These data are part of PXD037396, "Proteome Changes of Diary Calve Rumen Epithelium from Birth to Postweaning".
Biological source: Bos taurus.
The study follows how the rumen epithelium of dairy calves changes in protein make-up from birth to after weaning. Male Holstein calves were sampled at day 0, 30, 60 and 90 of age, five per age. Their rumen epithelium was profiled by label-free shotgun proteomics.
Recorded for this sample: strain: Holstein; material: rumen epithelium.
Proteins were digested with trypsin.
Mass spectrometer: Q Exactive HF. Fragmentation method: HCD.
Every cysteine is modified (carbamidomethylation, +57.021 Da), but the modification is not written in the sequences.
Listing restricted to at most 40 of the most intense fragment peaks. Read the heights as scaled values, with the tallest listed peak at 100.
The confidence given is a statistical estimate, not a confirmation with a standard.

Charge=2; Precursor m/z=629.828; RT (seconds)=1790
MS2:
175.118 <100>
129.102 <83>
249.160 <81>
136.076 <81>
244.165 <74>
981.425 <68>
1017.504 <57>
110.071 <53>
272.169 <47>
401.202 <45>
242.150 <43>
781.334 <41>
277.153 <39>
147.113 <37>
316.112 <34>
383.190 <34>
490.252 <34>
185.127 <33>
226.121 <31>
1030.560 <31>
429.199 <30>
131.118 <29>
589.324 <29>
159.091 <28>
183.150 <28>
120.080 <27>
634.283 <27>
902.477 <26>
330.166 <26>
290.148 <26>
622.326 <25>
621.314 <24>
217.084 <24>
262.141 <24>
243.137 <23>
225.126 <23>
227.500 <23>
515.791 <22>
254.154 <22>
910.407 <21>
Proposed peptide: IQDAEIVLDKD (99%)
Modified residues: none | Chemical formula: C54H91N13O21 | Theoretical neutral mass: 1257.6452 Da | Intensity explained: 17% | Bonds covered: 5 of 10 | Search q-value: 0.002 | Protein: BPI fold containing family A, member 2C (BSP30C, Q0PH99) | Residues: 78-88 | Organism: Bos taurus | Observed mass: 1257.641 Da | Order not shown by the fragments: I1-Q2, A4-I6, L8-D9, K10-D11
Ion assignments:
b2-NH3 225.126
b2 242.150
y2 262.141
y4 490.252
y5 589.324
p-NH3 2+ 621.314
y8 902.477
y9 1017.504